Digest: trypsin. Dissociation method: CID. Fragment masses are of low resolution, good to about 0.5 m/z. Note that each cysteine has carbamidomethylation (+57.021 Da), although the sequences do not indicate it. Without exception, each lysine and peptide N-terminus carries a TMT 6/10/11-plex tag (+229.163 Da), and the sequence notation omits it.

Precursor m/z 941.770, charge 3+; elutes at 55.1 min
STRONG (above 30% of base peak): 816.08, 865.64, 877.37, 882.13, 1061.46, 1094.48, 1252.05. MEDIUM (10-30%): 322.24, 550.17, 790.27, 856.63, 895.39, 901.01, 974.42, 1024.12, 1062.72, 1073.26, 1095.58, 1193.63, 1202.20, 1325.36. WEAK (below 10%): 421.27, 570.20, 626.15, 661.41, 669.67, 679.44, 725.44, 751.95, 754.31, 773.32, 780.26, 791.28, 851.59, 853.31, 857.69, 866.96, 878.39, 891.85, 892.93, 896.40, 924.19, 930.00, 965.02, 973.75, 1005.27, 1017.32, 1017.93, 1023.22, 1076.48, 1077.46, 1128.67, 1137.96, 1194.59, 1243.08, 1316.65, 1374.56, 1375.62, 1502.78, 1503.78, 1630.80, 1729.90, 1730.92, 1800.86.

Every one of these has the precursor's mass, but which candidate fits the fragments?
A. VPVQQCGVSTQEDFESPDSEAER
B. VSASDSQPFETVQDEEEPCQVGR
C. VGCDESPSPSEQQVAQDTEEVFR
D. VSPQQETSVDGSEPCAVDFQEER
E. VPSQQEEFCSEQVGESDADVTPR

C

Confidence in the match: very high, 99%
Marked peaks: 322.24 is y2, 421.27 is y3, 550.17 is y4, 780.26 is y6, 895.39 is y7, 1094.48 is y9, 1193.63 is y10, 725.44 is y12^2, 882.13 is y15^2, 973.75 is y17^2, 1017.93 is y18^2, 790.27 is b5, 877.37 is b6, 974.42 is b7, 1061.46 is b8, 1374.56 is b11, 1502.78 is b12, 751.95 is b12^2, 1630.80 is b13, 816.08 is b13^2, 1729.90 is b14, 865.64 is b14^2, 1800.86 is b15, 901.01 is b15^2, 1202.20 is b20^2, 1252.05 is b21^2, 1325.36 is b22^2, 1076.48 is y9-H2O, 856.63 is b14-H2O^2, 891.85 is b15-H2O^2, 1128.67 is b19-H2O^2, 1073.26 is b18^2 or y19-H2O^2, 791.28 is b5 M+1, 896.40 is y7 M+1, 1095.58 is y9 M+1, 1194.59 is y10 M+1, 1375.62 is b11 M+1, 1503.78 is b12 M+1, 1730.92 is b14 M+1